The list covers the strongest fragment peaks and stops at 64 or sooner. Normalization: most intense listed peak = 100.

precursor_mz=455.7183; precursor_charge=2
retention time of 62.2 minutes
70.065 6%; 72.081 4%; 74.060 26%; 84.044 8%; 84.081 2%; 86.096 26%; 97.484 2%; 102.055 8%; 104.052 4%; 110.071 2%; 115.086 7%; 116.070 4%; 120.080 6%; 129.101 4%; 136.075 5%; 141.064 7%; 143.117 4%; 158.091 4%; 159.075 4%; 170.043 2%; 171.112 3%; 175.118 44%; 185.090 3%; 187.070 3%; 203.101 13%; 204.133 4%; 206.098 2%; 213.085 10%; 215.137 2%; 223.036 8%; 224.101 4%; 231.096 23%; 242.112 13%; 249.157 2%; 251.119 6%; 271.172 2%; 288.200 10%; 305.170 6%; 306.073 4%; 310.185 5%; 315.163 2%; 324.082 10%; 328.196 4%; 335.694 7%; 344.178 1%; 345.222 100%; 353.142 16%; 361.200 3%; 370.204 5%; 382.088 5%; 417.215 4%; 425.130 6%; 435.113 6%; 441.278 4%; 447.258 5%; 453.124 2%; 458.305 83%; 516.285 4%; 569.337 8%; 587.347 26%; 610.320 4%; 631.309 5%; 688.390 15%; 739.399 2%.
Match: AC(+47.98)TELGIR (high)
Modified residues: trioxidation on C2; Theoretical neutral mass: 909.4226 Da; Error: -0.6 ppm; Explained intensity: 75%; Bonds covered: 6 of 7; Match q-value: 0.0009; Stretches of unproven order: A1-C2
Assigned peaks: imm(T) 74.060, imm(E-H2O) 84.044, imm(L/I) 86.096, imm(E) 102.055, int. LG-CO 143.117, y1-NH3 158.091, int. LG 171.112, y1 175.118, int. TE-CO 203.101, int. TE-H2O 213.085, b2 223.036, int. TE 231.096, y2-NH3 271.172, y2 288.200, b3-H2O 306.073, b3 324.082, y3-NH3 328.196, y6-H2O++ 335.694, int. TEL 344.178, y3 345.222, int. C(+47.98)TE 382.088, a4 425.130, b4-H2O 435.113, y4-NH3 441.278, b4 453.124, y4 458.305, y5-H2O 569.337, y5 587.347, y6 688.390

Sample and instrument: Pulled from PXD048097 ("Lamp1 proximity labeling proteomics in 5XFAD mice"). Species: Mus musculus. Experimental condition: treatment: proximity labeling with Lamp1 bait. Digestion: trypsin. Which instrument and fragmentation? Q Exactive and HCD.